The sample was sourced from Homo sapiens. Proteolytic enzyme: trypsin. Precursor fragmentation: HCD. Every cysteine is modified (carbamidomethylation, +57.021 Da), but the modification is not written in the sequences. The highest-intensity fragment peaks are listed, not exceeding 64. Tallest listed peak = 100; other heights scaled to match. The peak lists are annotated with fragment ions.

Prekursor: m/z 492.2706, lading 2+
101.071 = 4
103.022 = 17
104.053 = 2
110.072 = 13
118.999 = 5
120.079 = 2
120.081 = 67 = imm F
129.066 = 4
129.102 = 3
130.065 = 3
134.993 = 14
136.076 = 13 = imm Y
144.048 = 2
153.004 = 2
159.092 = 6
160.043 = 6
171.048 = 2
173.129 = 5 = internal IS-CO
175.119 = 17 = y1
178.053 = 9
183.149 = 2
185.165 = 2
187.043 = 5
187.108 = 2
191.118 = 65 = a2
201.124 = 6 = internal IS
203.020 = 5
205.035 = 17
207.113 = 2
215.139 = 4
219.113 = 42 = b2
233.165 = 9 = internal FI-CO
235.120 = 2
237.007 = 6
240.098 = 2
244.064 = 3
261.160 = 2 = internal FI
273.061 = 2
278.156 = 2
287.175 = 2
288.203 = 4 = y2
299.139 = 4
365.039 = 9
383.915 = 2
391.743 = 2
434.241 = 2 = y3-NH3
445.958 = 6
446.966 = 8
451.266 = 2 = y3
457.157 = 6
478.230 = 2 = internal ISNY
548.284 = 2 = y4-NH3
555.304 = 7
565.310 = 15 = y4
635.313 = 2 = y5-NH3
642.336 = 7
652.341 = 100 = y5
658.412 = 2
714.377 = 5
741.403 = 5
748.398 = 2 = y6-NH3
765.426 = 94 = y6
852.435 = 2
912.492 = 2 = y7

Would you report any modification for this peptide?
None to report.

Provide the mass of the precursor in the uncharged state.
By the relation M = (m/z − 1.00728) × 2, M is 982.527 Da.

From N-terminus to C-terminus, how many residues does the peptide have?
8 residues in total.

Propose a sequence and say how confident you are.
AFISNYIR [confident]